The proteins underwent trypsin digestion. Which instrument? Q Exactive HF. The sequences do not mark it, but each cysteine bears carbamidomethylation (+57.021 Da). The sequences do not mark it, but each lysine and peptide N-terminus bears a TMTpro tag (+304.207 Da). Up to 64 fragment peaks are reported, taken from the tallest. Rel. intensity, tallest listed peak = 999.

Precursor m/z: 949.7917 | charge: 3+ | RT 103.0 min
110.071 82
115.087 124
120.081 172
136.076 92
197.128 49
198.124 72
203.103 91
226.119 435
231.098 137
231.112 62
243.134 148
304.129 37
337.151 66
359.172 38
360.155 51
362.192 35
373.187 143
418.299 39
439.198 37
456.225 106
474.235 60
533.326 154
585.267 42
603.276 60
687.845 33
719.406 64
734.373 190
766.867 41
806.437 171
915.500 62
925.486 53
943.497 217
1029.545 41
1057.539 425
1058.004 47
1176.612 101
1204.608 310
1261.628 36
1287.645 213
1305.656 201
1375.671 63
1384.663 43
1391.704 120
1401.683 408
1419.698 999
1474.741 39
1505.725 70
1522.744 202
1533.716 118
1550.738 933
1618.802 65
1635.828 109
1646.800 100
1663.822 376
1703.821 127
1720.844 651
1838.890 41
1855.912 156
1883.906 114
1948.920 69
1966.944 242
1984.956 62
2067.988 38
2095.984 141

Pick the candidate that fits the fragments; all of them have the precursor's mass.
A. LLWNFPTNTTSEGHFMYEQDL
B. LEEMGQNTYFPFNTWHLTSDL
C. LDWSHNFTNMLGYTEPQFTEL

LDWSHNFTNMLGYTEPQFTEL, choice C. A count of matched b and y ions gives 1 for A, 1 for B and 16 for C.

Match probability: 99%
Assigned peaks:
m/z 1419.698: b9
m/z 1550.738: b10
m/z 1720.844: b12
m/z 226.119: int PQ
m/z 1057.539: b6
m/z 1401.683: b9-H2O
m/z 1663.822: b11
m/z 1204.608: b7
m/z 1966.944: b14-H2O
m/z 943.497: b5
m/z 1287.645: b8-H2O
m/z 1522.744: a10
m/z 1305.656: b8
m/z 734.373: y6
m/z 120.081: imm(F)
m/z 806.437: b4
m/z 1855.912: a13
m/z 533.326: b2
m/z 243.134: y2-H2O
m/z 373.187: int PQF
m/z 2095.984: b15-H2O
m/z 231.098: int TE
m/z 1703.821: b12-NH3
m/z 1391.704: a9
m/z 1533.716: b10-NH3
m/z 1883.906: b13
m/z 1635.828: a11
m/z 1176.612: a7
m/z 1646.800: b11-NH3
m/z 136.076: imm(Y)
m/z 203.103: int TE-CO
m/z 110.071: imm(H)
m/z 198.124: int PQ-CO
m/z 719.406: b3
m/z 1984.956: b14
m/z 915.500: a5
m/z 603.276: int PQFTE
m/z 474.235: int PQFT
m/z 925.486: b5-H2O
m/z 766.867: b10-H2O²⁺
m/z 1029.545: a6
m/z 418.299: b1
m/z 362.192: y3